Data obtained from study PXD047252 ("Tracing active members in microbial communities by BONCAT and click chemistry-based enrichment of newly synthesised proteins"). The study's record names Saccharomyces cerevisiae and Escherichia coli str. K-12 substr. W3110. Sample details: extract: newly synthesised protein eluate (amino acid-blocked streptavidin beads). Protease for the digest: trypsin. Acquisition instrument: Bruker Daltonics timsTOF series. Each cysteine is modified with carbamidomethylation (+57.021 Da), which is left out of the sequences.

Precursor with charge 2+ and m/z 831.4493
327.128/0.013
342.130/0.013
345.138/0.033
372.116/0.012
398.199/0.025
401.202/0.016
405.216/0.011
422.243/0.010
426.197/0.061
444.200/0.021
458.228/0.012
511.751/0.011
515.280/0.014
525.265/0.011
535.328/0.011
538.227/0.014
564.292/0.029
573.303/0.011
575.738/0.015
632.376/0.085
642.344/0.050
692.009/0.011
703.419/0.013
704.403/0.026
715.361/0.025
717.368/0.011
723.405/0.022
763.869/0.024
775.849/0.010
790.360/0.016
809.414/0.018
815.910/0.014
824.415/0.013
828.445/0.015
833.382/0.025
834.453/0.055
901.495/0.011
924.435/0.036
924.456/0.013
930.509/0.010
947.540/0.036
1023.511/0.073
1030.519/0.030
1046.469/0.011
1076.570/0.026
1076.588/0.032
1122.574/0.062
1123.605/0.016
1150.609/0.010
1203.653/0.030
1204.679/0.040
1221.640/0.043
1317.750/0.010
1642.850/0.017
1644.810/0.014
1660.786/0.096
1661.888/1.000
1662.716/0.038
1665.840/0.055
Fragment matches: {"422.243": "y3", "535.328": "y4", "632.376": "y5", "703.419": "y6", "834.453": "y7", "947.540": "y8", "1076.588": "y9", "1204.679": "y10", "1317.750": "y11", "723.405": "y12++", "345.138": "b3", "458.228": "b4", "715.361": "b6", "828.445": "b7", "1030.519": "b9", "564.292": "b10++", "405.216": "y3-NH3", "930.509": "y8-NH3", "327.128": "b3-H2O", "1661.888": "precursor"}
Ranked matches: {"SEQLKEIMAPLFQK": "high"}
Modified residues: none | Chemical formula: C75H124N18O22S | Calculated monoisotopic mass: 1660.8858 Da | Bonds covered: 10 of 13 | Protein match: Ketol-acid reductoisomerase (NADP(+)) (ilvC, P58256) | Neutral mass: 1660.884 Da | Termini: one end was not made by the enzyme | Residues the ladder does not order: S1-E2, F12-K14